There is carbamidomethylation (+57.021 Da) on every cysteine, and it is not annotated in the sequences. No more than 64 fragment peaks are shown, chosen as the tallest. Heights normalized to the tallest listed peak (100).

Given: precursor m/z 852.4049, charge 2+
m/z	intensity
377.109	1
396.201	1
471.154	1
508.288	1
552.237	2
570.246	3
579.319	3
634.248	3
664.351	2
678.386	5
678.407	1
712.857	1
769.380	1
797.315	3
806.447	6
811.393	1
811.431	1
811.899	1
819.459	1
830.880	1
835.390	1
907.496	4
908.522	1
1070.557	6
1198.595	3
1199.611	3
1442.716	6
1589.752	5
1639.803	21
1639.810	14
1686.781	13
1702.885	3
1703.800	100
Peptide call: NM[Oxidation]DKEYTQVALYGR (firm, 99%)
PTMs: oxidation on M2; Theoretical neutral mass: 1702.7985 Da; Mass error: -1.9 ppm; Bonds covered: 10 of 13; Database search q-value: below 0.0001; Protein: Lipocalin-15 isoform X1 (lcn15, A0A9Q9V3K1); Location: 132-145; Measured neutral mass: 1702.795 Da; Stretches of unproven order: L11-R14
Fragment assignments: 377.109 is b3, 508.288 is y4, 570.246 is b5-64, 579.319 is y5, 634.248 is b5, 664.351 is y11^2+, 678.386 is y6, 712.857 is y12-18^2+, 797.315 is b6, 806.447 is y7, 907.496 is y8, 1070.557 is y9, 1199.611 is y10, 1442.716 is y12, 1589.752 is y13, 1703.800 is prec

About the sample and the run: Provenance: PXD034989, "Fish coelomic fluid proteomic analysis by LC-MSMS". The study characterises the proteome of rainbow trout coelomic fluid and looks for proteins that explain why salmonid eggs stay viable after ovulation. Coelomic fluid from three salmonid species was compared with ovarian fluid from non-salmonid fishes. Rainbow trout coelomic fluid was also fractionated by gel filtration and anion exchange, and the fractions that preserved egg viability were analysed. The digestion used trypsin. MS instrument: timsTOF Pro.